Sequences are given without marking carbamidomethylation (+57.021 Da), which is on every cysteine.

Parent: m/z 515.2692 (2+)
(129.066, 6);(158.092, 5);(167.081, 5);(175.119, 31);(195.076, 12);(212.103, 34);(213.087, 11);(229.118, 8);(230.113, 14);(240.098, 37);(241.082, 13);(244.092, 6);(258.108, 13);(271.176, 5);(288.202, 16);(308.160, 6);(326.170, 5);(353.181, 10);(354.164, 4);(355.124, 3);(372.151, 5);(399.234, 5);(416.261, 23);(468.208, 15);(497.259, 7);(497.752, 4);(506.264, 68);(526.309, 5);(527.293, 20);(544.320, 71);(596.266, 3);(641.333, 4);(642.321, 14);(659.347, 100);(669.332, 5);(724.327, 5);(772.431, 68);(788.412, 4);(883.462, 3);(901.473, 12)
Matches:
1. QEIDQQLR (0.99)
Modifications: none
Formula: C42H72N14O16
Theoretical neutral mass: 1028.5251 Da
Intensity explained: 85%
Residues the ladder does not order: none
Matched peaks:
158.092 y1-NH3+
175.119 y1+
229.118 int. ID
230.113 a2+
240.098 b2-H2O+
241.082 b2-NH3+
244.092 int. DQ
258.108 b2+
271.176 y2-NH3+
288.202 y2+
353.181 b3-H2O+
354.164 b3-NH3+
372.151 int. DQQ
399.234 y3-NH3+
416.261 y3+
468.208 b4-H2O+
506.264 p-H2O++
526.309 y4-H2O+
527.293 y4-NH3+
544.320 y4+
596.266 b5-H2O+
641.333 y5-H2O+
642.321 y5-NH3+
659.347 y5+
724.327 b6-H2O+
772.431 y6+
883.462 y7-H2O+
901.473 y7+

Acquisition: Proteolysis: trypsin. Tandem mass spectra were obtained on Orbitrap Fusion.